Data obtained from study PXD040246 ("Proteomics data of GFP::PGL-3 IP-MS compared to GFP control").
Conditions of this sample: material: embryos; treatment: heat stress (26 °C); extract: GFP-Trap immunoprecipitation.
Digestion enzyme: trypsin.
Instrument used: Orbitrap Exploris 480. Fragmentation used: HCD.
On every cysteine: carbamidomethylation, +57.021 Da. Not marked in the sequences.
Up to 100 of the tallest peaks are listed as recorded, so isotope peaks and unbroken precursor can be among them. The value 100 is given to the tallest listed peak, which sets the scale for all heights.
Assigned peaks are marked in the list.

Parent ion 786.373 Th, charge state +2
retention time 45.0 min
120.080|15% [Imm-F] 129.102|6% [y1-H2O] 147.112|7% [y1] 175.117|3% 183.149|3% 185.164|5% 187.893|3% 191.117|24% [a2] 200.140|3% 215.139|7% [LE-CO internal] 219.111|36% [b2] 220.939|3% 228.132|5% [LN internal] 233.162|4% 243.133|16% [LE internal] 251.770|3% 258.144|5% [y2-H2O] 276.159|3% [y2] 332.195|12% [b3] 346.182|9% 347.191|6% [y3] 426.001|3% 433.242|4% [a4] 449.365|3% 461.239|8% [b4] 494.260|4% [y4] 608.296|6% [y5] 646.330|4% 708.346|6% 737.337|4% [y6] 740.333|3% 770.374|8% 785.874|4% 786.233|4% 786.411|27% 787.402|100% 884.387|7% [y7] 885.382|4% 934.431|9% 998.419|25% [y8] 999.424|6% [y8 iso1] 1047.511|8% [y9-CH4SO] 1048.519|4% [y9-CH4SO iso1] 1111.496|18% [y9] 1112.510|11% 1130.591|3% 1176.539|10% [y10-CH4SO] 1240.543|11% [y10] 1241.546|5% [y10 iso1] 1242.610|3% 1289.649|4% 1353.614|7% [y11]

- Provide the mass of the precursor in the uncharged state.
  A neutral mass of 1570.731 Da follows from (m/z − 1.00728) × 2.

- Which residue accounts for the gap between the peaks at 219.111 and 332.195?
  Here the gap is 113.084, a match for leucine or isoleucine (L/I) with its residue mass of 113.084.

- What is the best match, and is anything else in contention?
  AFLELNM[Oxidation]ENFAEK, high, 99%

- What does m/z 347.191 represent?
  m/z 347.191, ion y3, the last 3 residues (AEK), charge 1+.

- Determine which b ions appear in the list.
  b2, b3 and b4.

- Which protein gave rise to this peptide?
  Uncharacterized protein (CELE_F54D10.5, Q9TZ88), residues 140 to 152.

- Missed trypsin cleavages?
  The peptide contains none.